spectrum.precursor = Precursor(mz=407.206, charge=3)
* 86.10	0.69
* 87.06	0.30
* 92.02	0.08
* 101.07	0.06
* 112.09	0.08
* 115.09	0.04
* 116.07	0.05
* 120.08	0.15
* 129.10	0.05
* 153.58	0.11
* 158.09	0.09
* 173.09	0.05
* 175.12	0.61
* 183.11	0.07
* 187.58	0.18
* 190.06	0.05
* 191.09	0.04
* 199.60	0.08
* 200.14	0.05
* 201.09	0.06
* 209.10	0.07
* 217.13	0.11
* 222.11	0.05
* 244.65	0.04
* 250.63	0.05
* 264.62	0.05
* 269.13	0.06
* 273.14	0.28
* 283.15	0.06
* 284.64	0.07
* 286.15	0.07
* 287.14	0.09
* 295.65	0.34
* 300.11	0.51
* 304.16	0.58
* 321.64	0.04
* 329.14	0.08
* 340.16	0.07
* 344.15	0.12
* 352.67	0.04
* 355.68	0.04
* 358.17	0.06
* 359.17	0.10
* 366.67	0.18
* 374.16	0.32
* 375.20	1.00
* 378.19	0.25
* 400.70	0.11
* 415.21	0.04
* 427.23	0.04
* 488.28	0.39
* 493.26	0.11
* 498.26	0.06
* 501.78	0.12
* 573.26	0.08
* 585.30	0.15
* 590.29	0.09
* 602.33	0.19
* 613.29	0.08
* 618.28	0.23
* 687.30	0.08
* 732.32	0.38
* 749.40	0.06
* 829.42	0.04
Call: [Carbamidomethyl]-C[Carbamidomethyl]RPFNLAER (confidence 0.90)
Modifications: carbamidomethylation on the N-terminus and carbamidomethylation on C1
Intensity explained: 66%
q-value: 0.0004
Organism: Homo sapiens
Residues the ladder does not order: none
Peak assignments: 86.10 [immonium L/I] | 87.06 [immonium N] | 112.09 [immonium R-NH3] | 120.08 [immonium F] | 158.09 [y(1)-NH3] | 173.09 [int AE-CO] | 175.12 [y(1)] | 187.58 [b(2)++] | 190.06 [a(1)] | 201.09 [int AE] | 244.65 [y(4)++] | 286.15 [y(2)-H2O] | 287.14 [y(2)-NH3] | 304.16 [y(2)] | 358.17 [y(3)-NH3] | 359.17 [int PFN] | 366.67 [b(5)++] | 374.16 [b(2)] | 375.20 [y(3)] | 415.21 [y(7)-NH3++] | 488.28 [y(4)] | 493.26 [y(8)-NH3++] | 501.78 [y(8)++] | 585.30 [y(5)-NH3] | 590.29 [a(4)] | 602.33 [y(5)] | 618.28 [b(4)] | 732.32 [b(5)] | 749.40 [y(6)] | 829.42 [y(7)-NH3]

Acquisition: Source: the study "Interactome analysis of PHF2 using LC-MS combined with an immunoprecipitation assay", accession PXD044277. Origin (species): Homo sapiens. The study seeks proteins that interact with the histone demethylase PHF2 in liver cancer cells. HepG2 cells expressing Flag/SBP-tagged PHF2 were lysed, and PHF2 complexes were pulled down with either anti-Flag or streptavidin affinity beads, then identified by LC-MS/MS. The sample: strain: HepG2; material: cells; genotype: overexpression of Flag/SBP-tagged PHF2; extract: anti-Flag affinity pull-down; treatment: bait: Flag/SBP-PHF2. The proteins had been digested by trypsin. Acquisition: HCD on Q Exactive.